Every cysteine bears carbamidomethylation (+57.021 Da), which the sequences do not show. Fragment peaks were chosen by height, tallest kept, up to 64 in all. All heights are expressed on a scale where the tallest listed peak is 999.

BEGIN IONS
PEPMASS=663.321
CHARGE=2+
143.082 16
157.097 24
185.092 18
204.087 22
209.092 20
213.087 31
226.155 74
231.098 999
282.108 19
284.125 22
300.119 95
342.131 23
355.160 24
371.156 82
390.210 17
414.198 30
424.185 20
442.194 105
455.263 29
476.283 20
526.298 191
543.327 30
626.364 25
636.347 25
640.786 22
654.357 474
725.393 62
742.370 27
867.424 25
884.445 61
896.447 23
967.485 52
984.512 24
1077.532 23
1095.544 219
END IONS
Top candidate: SPDAAPKASAAQPD
Conf.: 99%
Elemental formula: C55H88N16O22 | Calculated monoisotopic mass: 1324.6259 Da | Explained intensity: 74% | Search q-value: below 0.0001 | Protein: E3 ubiquitin/ISG15 ligase TRIM25 (Trim25, Q61510) | Observed mass: 1324.627 Da | Residues whose order the peaks leave open: S1-P2, P6-A10, P13-D14
What each peak is: 231.098 y2; 1095.544 b12; 526.298 PKASAA internal; 442.194 b5; 300.119 b3; 371.156 b4; 226.155 PK internal; 884.445 y9; 967.485 b11; 213.087 y2-H2O; 414.198 a5; 455.263 PKASA internal; 867.424 y9-NH3; 355.160 PDAA internal; 157.097 a2; 1077.532 b12-H2O; 342.131 y3-NH3; 896.447 b10; 284.125 PDA internal; 424.185 b5-H2O; 282.108 b3-H2O; 185.092 b2; 143.082 AA internal

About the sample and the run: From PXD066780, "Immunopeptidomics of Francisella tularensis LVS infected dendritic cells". The peptides were not produced by a protease digestion step. Note that the instrument was Q Exactive.